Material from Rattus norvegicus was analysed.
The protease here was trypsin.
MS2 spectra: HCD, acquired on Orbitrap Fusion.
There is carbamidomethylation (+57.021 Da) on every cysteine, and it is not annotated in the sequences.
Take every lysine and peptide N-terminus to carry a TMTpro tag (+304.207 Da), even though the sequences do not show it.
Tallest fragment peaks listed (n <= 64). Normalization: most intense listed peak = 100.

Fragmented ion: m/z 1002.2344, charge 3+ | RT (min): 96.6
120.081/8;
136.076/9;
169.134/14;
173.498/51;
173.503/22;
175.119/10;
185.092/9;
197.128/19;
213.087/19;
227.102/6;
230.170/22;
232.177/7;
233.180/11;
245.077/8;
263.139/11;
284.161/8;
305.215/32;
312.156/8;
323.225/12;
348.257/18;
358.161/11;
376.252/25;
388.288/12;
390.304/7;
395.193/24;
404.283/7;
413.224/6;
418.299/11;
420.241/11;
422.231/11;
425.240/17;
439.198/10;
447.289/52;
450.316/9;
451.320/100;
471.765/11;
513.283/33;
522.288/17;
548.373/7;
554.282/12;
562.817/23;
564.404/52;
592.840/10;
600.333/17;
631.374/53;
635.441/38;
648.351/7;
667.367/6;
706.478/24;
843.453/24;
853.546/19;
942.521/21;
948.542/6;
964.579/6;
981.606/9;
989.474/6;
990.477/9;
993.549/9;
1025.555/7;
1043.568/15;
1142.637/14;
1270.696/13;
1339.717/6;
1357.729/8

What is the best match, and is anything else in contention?
AAPSPDVTVGASPVLDEIQFAALK (prob. 0.99)

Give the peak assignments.
imm F = 120.081, internal PV-CO = 169.134, internal PS = 185.092, internal PV = 197.128, internal PD = 213.087, internal DE = 245.077, internal SPV = 284.161, cleaved tag = 305.215, internal PDV = 312.156, a1 = 348.257, internal LDE = 358.161, b1 = 376.252, internal PVLD = 425.240, b2 = 447.289, y1 = 451.320, internal PVLDE = 554.282, y2 = 564.404, b4 = 631.374, y3 = 635.441, internal PVLDEI = 667.367, y4 = 706.478, b6 = 843.453, y5 = 853.546, b7 = 942.521, y6-NH3 = 964.579, y6 = 981.606, b8-H2O = 1025.555, b8 = 1043.568, b9 = 1142.637, b11 = 1270.696, b12-H2O = 1339.717, b12 = 1357.729

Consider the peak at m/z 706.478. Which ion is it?
m/z 706.478 corresponds to y4, i.e. the last 4 residues (AALK), charge 1+.